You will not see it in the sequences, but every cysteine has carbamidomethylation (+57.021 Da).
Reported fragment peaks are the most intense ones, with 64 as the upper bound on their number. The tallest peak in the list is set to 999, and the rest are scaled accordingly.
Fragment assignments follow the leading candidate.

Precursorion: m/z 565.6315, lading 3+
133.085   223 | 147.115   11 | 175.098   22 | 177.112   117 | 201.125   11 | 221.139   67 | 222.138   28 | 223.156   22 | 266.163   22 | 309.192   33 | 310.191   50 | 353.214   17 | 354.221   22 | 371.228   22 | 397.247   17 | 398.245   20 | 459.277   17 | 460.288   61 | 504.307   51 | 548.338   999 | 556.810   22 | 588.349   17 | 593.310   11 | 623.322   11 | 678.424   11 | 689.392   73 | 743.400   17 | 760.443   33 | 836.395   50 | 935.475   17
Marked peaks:
mz,ion
460.29,y4
588.35,y5
689.39,y6
760.44,y7
593.31,b5
836.40,b7
935.48,b8
222.14,y4-17(2+)
743.40,y7-17
Putative peptide: HNELVNEVATQALTR
Estimated confidence: high
Also possible: none in contention
Modified residues: none
Theoretical neutral mass: 1693.8747 Da
Precursor mass error: -1.2 ppm
Matched intensity: 15%
Precursor neutral mass: 1693.873 Da
Residues the ladder does not order: H1-V5, N6-E7, A12-R15

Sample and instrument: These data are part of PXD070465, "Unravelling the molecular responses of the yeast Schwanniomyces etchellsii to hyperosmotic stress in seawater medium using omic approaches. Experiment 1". Sample conditions: organism: Schwanniomyces etchellsii; strain: CECT 11406; material: yeast cells. Digestion protease: trypsin. Acquired on TripleTOF 6600+.